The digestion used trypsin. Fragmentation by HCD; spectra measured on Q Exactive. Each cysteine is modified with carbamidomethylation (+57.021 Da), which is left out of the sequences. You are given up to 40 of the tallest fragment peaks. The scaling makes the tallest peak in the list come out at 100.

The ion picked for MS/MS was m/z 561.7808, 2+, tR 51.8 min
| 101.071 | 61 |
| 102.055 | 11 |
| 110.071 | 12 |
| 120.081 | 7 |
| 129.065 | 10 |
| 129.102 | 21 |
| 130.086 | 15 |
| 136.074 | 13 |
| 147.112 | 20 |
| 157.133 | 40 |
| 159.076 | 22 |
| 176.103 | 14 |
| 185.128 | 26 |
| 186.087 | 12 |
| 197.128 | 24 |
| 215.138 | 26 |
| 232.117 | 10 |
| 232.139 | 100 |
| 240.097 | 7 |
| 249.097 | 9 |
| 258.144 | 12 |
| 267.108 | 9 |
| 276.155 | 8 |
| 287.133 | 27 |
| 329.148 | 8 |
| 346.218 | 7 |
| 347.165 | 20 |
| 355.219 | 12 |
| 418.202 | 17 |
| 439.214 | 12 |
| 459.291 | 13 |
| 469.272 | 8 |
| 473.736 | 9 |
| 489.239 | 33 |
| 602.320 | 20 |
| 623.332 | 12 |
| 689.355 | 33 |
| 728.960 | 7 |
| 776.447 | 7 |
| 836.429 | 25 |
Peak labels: 232.139 [y2] | 101.071 [immonium Q] | 157.133 [internal LA-CO] | 689.355 [y7] | 489.239 [y5] | 287.133 [b3] | 185.128 [internal LA] | 836.429 [y8] | 159.076 [b2] | 602.320 [y6] | 347.165 [y3] | 418.202 [y4] | 186.087 [internal GQ] | 473.736 [y9-H2O^2] | 120.081 [immonium F]
Interpretation: TGQFSLAAN(deam)GR
Certainty: 99%
Lower-ranked matches: -
Monoisotopic mass: 1121.5465 Da; Precursor mass error: +0.5 ppm; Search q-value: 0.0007; Stretches of unproven order: T1-G2, G10-R11